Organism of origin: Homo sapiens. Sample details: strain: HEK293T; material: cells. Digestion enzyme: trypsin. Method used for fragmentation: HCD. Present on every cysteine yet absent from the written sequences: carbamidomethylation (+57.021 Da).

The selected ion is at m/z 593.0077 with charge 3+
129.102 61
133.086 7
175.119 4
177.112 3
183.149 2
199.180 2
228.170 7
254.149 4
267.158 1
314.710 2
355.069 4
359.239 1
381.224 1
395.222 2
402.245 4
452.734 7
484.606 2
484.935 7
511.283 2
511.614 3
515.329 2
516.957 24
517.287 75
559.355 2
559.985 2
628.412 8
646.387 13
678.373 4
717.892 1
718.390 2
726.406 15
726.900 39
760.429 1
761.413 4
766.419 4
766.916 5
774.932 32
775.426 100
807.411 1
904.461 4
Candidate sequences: {"VKPPVRNPQN(+0.98)STVLAR": 0.75, "VKPPVRNPQ(+0.98)NSTVLAR": 0.10, "VKPPVRN(+0.98)PQNSTVLAR": 0.10}
Taxon: Homo sapiens
What each peak is for the first candidate: 775.426: y14++, 517.287: y14+++, 726.900: y13++, 646.387: y6, 484.935: y13+++, 228.170: b2, 766.916: y14-NH3++, 761.413: y7, 678.373: y12++, 175.119: y1, 559.985: y15+++, 559.355: y5, 718.390: y13-NH3++, 717.892: y13-H2O++, 359.239: y3